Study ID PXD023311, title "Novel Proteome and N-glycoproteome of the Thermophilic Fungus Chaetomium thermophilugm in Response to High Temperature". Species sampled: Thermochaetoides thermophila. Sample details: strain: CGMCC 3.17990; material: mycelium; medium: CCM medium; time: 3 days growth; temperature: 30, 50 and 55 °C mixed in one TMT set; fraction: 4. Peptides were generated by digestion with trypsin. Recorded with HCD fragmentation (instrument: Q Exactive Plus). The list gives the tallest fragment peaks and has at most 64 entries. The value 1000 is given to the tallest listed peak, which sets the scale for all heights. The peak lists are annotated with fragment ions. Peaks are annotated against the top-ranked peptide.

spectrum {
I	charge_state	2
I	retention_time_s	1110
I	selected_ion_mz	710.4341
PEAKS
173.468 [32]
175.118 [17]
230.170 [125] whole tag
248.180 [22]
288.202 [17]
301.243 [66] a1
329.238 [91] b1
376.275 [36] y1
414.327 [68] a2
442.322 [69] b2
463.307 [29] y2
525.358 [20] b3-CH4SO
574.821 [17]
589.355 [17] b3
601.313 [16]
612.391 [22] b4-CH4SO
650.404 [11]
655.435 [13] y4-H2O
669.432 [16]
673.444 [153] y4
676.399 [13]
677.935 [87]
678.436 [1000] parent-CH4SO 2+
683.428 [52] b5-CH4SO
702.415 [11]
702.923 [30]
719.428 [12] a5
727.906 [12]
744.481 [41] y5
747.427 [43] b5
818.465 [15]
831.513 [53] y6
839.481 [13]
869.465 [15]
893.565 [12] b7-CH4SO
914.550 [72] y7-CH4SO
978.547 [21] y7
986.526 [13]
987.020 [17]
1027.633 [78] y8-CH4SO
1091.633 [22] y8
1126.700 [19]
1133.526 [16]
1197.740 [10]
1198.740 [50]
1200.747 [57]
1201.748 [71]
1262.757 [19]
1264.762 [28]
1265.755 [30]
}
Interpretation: (tmt)-VIM(ox)SAPLSK(tmt)
P(correct): 99%
Competing matches: none close
Formula: C58[13C]8H116N12[15N]2O17S
Monoisotopic mass: 1418.8573 Da
Mass error: -2.5 ppm
Explained intensity: 76%
Backbone bonds with an ion: 7 of 8
From protein: 60S ribosomal protein L26-like protein (CTHT_0007360, G0RYN9)
Measured neutral mass: 1418.854 Da
Order not fixed by the main ion series: P6-L7